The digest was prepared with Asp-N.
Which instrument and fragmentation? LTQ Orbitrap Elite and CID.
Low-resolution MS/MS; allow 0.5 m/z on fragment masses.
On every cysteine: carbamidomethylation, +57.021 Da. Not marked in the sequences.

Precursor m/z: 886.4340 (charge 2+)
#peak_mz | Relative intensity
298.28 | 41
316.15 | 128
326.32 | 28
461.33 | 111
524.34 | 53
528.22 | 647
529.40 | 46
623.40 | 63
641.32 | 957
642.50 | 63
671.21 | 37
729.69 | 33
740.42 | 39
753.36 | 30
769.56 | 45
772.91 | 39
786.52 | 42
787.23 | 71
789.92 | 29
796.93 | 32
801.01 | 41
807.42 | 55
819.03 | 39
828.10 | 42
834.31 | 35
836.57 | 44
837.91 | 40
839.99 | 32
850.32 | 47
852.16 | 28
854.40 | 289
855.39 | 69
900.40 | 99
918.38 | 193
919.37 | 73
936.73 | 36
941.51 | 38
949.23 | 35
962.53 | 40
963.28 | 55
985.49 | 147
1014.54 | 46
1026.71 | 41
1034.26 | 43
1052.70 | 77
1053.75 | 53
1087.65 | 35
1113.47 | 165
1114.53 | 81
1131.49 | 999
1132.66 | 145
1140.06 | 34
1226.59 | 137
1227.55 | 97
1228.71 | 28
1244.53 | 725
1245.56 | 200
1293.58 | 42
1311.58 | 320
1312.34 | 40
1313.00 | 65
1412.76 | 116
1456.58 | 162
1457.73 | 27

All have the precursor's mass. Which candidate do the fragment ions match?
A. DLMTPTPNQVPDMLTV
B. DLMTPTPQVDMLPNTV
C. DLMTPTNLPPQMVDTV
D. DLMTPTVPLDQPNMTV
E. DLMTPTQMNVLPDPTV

E

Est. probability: 99%
Peak identities: b10 at 1131.49, y6 at 641.32, b11 at 1244.53, y5 at 528.22, y12 at 1311.58, y8 at 854.40, b11 iso1 at 1245.56, b8 at 918.38, y10 or b10-H2O at 1113.47, b13 at 1456.58, y9 at 985.49, b10 iso1 at 1132.66, b11-H2O at 1226.59, y3 at 316.15, y13 at 1412.76, b4 at 461.33, b8-H2O at 900.40, b8 iso1 at 919.37, b7 at 787.23, y8 iso1 at 855.39, y6 iso1 at 642.50, y6-H2O at 623.40, b9-H2O at 1014.54, y5 iso1 at 529.40, y12-H2O at 1293.58, y7 at 740.42, b13 iso1 at 1457.73